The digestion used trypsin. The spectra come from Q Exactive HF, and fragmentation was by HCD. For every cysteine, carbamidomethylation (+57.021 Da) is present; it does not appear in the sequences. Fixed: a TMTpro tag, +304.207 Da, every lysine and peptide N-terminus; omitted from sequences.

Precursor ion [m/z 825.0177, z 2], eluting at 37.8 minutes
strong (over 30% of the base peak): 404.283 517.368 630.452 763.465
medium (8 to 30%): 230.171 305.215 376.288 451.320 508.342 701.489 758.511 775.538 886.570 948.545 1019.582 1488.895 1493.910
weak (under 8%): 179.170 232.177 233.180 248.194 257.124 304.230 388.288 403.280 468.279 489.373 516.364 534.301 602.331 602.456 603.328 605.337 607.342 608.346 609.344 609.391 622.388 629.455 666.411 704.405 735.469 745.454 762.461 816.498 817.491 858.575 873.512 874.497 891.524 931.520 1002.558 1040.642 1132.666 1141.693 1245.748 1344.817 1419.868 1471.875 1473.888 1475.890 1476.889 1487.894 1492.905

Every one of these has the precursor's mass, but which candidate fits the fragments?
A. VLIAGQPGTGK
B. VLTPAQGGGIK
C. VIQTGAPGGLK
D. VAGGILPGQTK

VLIAGQPGTGK, candidate A. Matched b and y ions: 18 for A, 6 for B, 5 for C and 3 for D.

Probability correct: 99%
Peak assignments: y(1) = 451.320; y(2) = 508.342; y(3) = 609.391; y(4) = 666.411; y(5) = 763.465; y(6) = 891.524; y(7) = 948.545; y(8) = 1019.582; y(9) = 1132.666; y(10) = 1245.748; b(1) = 404.283; b(2) = 517.368; b(3) = 630.452; b(4) = 701.489; b(5) = 758.511; b(6) = 886.570; b(8) = 1040.642; b(9) = 1141.693; y(5)-H2O = 745.454; y(6)-H2O = 873.512; y(6)-NH3 = 874.497; y(7)-NH3 = 931.520; y(8)-NH3 = 1002.558; a(1) = 376.288; a(2) = 489.373; a(3) = 602.456; a(6) = 858.575; parent-NH3 2+ = 816.498; internal AGQ = 257.124; intact tag = 305.215